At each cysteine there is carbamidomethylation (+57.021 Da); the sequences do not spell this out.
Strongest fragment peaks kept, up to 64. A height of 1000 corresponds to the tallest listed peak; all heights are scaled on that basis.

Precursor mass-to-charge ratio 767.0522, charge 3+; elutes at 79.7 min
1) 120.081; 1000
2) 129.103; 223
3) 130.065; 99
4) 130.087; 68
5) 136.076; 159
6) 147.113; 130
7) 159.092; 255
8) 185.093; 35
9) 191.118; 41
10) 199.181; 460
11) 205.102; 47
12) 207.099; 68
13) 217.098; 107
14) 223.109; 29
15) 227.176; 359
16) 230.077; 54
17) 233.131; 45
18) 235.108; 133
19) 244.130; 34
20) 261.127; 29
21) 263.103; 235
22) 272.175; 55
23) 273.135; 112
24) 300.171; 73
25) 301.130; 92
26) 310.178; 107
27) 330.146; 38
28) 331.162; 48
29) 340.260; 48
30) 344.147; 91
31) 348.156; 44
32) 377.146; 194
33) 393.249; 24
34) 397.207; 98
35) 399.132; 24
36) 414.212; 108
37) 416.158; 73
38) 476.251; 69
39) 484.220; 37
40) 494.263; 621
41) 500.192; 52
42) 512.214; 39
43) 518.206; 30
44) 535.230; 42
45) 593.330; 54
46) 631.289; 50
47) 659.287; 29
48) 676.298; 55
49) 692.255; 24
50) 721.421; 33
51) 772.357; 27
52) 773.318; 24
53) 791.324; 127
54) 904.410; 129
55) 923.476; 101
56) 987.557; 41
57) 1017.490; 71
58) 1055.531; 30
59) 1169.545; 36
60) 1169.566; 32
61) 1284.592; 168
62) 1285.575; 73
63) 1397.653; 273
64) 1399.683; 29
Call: FDNWLLIIDDMSDKVPSYK
Probability correct: 99%
Modified residues: none; Calculated mass: 2298.1242 Da; Error: +4.6 ppm; Backbone bonds with an ion: 13 of 18; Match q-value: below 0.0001; Precursor neutral mass: 2298.135 Da; Stretches of unproven order: F1-D2, W4-L5, D10-M11, S12-D13
Assignments:
- 120.08: imm F
- 129.10: y1-H2O
- 130.09: y1-NH3
- 136.08: imm Y
- 147.11: y1
- 159.09: imm W
- 185.09: internal PS
- 199.18: internal LL-CO
- 227.18: internal LL
- 230.08: internal DN
- 235.11: a2
- 244.13: internal DK
- 263.10: b2
- 272.18: internal WL-CO
- 273.14: internal NW-CO
- 300.17: internal WL
- 301.13: internal NW
- 310.18: y2
- 330.15: internal PSY-H2O
- 331.16: internal SDK
- 340.26: internal LLI
- 344.15: internal IDD
- 348.16: internal PSY
- 377.15: b3
- 397.21: y3
- 414.21: internal NWL
- 416.16: internal DNW
- 476.25: y4-H2O
- 494.26: y4
- 593.33: y5
- 659.29: b5-NH3
- 676.30: b5
- 721.42: y6
- 772.36: b6-NH3
- 923.48: y8
- 1169.55: y10
- 1284.59: y11
- 1397.65: y12

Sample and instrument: Recorded for this sample: material: cell pellet. Peptides were generated by digestion with trypsin. Spectra from Q Exactive.